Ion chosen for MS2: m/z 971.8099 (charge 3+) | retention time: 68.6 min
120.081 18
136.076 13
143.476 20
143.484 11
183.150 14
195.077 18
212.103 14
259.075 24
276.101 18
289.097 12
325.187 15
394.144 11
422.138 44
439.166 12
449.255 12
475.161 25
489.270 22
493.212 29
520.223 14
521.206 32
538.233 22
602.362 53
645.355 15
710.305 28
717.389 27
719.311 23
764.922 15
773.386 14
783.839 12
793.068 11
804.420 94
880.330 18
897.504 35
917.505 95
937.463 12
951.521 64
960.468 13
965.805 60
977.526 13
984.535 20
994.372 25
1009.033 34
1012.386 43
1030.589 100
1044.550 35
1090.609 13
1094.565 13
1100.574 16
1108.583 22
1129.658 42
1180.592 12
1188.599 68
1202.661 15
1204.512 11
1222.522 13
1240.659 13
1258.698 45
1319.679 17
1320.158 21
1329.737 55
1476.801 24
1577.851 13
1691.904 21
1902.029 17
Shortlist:
#1 QM(ox)YVC(cam)QADPINTFAEVLISDLRE(cam)K, probability 65%
#2 QM(ox)YVC(cam)QADPINTFAEVLISDLREK(cam), probability 5%
#3 something unlisted, probability 30%
Positional isomers that this scan does not fully resolve.
Marked peaks (top candidate):
ion	m/z
y4	602.362
y5	717.389
y6	804.420
y7	917.505
y8	1030.589
y9	1129.658
y10	1258.698
y11	1329.737
y12	1476.801
y13	1577.851
y14	1691.904
y16	1902.029
y16(2+)	951.521
y17(2+)	1009.033
y18(2+)	1044.550
y19(2+)	1108.583
y20(2+)	1188.599
b2	276.101
b3	439.166
b4	538.233
b8	1012.386
b10	1222.522
b2-CH4SO	212.103
b2-NH3	259.075
b3-NH3	422.138
b4-H2O	520.223
b4-NH3	521.206
b7-NH3	880.330
b8-H2O	994.372
b10-H2O	1204.512
p-H2O(3+)	965.805
internal C(cam)Q	289.097
internal PIN	325.187
internal C(cam)QAD	475.161
immonium F	120.081
immonium Y	136.076

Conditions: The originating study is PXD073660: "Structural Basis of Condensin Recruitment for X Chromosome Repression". The specimen is from Caenorhabditis elegans. Proteins were digested with trypsin. Recorded on Orbitrap Ascend.